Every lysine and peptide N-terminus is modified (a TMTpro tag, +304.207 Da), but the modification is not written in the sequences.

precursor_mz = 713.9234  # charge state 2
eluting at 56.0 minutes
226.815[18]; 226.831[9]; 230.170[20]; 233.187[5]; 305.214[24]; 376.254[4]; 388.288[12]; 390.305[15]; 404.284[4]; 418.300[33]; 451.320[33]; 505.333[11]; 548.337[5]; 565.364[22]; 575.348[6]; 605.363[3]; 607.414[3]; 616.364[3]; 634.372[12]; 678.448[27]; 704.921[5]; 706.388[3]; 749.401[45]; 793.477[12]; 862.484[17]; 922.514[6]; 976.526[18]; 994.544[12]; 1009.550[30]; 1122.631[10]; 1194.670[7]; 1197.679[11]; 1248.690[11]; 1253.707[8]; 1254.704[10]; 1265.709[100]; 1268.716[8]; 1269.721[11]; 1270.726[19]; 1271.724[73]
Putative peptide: LSEDLNK
How sure: near certain, 99%
Alternative assignments: n/a
Modifications: only the fixed ones
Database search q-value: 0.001
From protein: Putative adventurous gliding motility protein R (aglR, Q6MQP0)
Fragment annotation:
* 305.214 = tag ion
* 390.305 = a1
* 418.300 = b1
* 451.320 = y1
* 505.333 = b2
* 548.337 = y2-NH3
* 565.364 = y2
* 616.364 = b3-H2O
* 634.372 = b3
* 678.448 = y3
* 704.921 = p-H2O++
* 749.401 = b4
* 793.477 = y4
* 862.484 = b5
* 922.514 = y5
* 976.526 = b6
* 1009.550 = y6

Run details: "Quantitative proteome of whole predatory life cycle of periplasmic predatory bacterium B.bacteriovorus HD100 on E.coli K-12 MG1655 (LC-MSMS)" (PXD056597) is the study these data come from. Organism(s): Bdellovibrio bacteriovorus HD100. Sample conditions: strain: HD100 and K-12 MG1655; material: cell pellet; genotype: wild type; medium: Ca/HEPES buffer. Proteins were digested with trypsin. Mass spectrometer used: Orbitrap Fusion Lumos.